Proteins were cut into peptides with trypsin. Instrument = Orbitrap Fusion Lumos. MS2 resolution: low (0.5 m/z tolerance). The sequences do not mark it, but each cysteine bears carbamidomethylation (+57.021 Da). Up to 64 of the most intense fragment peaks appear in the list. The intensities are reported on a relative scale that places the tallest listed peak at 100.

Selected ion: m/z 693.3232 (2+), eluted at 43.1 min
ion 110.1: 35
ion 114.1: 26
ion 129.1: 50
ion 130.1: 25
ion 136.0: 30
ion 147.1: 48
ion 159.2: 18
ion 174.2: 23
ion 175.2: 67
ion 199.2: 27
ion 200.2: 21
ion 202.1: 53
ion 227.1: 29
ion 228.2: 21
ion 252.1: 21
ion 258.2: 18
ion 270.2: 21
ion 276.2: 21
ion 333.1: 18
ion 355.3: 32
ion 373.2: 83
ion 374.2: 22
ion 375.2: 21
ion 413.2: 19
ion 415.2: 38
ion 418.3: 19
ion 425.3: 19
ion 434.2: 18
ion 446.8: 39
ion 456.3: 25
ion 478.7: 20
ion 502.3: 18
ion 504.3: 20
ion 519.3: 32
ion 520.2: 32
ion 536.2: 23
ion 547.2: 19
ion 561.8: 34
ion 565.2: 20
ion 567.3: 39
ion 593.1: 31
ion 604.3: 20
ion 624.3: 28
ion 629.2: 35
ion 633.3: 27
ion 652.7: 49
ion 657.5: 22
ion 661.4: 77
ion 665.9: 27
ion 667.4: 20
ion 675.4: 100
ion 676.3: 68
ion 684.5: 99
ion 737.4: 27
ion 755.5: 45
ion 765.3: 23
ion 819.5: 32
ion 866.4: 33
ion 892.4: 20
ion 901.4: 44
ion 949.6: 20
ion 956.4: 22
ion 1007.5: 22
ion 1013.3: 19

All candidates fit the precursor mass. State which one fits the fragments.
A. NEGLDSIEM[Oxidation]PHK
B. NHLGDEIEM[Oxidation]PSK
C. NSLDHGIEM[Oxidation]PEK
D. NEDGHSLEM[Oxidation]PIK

Best fit: C

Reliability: secure, 99%
Assignments: {"147.1": "y1", "276.2": "y2", "373.2": "y3", "520.2": "y4", "819.5": "y7", "956.4": "y8", "478.7": "y8 2+", "536.2": "y9 2+", "593.1": "y10 2+", "202.1": "b2", "567.3": "b5", "624.3": "b6", "737.4": "b7", "866.4": "b8", "1013.3": "b9", "129.1": "y1-H2O", "413.2": "b4-NH3", "174.2": "a2", "684.5": "p-H2O 2+", "110.1": "immonium H", "374.2": "y3 13C"}